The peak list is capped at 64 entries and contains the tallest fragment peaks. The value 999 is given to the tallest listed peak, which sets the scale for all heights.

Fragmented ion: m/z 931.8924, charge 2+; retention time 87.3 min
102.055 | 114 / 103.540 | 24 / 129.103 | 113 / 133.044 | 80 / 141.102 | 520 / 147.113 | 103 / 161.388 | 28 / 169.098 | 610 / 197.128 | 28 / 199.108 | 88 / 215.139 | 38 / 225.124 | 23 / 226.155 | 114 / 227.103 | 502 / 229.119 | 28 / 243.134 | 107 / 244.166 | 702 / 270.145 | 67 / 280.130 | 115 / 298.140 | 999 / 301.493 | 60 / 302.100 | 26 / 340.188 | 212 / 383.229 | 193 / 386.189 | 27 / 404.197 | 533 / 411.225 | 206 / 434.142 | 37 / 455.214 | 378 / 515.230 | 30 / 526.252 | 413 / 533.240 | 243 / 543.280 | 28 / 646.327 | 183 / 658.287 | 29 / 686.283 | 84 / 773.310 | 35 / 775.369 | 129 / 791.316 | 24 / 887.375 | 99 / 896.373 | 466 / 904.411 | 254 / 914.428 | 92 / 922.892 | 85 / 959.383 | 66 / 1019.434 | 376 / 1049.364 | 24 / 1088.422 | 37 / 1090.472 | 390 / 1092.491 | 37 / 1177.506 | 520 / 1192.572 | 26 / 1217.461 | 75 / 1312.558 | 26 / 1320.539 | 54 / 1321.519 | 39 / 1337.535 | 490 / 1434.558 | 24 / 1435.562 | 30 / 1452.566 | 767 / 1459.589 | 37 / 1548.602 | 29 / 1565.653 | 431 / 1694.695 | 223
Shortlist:
  APELDC[Carbamidomethyl]SADEELEC[Carbamidomethyl]PK (near certain)
PTMs: carbamidomethylation on C6 and carbamidomethylation on C14
Elemental formula: C75H119N19O32S2
Calculated mass: 1861.7710 Da
Intensity explained: 95%
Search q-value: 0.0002
Observed mass: 1861.770 Da
Matched peaks:
102.055 | 114 imm E / 103.540 | 24 unassigned / 129.103 | 113 y1-H2O / 133.044 | 80 imm C(cam) / 141.102 | 520 a2 / 147.113 | 103 y1 / 161.388 | 28 unassigned / 169.098 | 610 b2 / 197.128 | 28 unassigned / 199.108 | 88 int PE-CO / 215.139 | 38 int EL-CO / 225.124 | 23 int EL-H2O / 226.155 | 114 y2-H2O / 227.103 | 502 int PE / 229.119 | 28 int LD / 243.134 | 107 int EL / 244.166 | 702 y2 / 270.145 | 67 a3 / 280.130 | 115 b3-H2O / 298.140 | 999 b3 / 301.493 | 60 unassigned / 302.100 | 26 unassigned / 340.188 | 212 int PEL / 383.229 | 193 a4 / 386.189 | 27 y3-H2O / 404.197 | 533 y3 / 411.225 | 206 b4 / 434.142 | 37 unassigned / 455.214 | 378 int PELD / 515.230 | 30 y4-H2O / 526.252 | 413 b5 / 533.240 | 243 y4 / 543.280 | 28 unassigned / 646.327 | 183 y5 / 658.287 | 29 a6 / 686.283 | 84 b6 / 773.310 | 35 b7 / 775.369 | 129 y6 / 791.316 | 24 unassigned / 887.375 | 99 y7-NH3 / 896.373 | 466 y15²⁺ / 904.411 | 254 y7 / 914.428 | 92 unassigned / 922.892 | 85 prec-H2O²⁺ / 959.383 | 66 b9 / 1019.434 | 376 y8 / 1049.364 | 24 unassigned / 1088.422 | 37 b10 / 1090.472 | 390 y9 / 1092.491 | 37 unassigned / 1177.506 | 520 y10 / 1192.572 | 26 unassigned / 1217.461 | 75 b11 / 1312.558 | 26 unassigned / 1320.539 | 54 unassigned / 1321.519 | 39 unassigned / 1337.535 | 490 y11 / 1434.558 | 24 y12-H2O / 1435.562 | 30 y12-H2O+i / 1452.566 | 767 y12 / 1459.589 | 37 b13 / 1548.602 | 29 unassigned / 1565.653 | 431 y13 / 1694.695 | 223 y14

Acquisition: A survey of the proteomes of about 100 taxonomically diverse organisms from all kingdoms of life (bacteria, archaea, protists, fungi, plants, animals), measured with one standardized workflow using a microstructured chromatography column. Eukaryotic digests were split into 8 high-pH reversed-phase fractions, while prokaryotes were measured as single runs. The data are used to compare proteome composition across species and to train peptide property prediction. Sample conditions: organism: Gallus gallus; fraction: high-pH fraction 7. Proteins were proteolysed with trypsin. The measurements used Q Exactive as the mass spectrometer and HCD for fragmentation.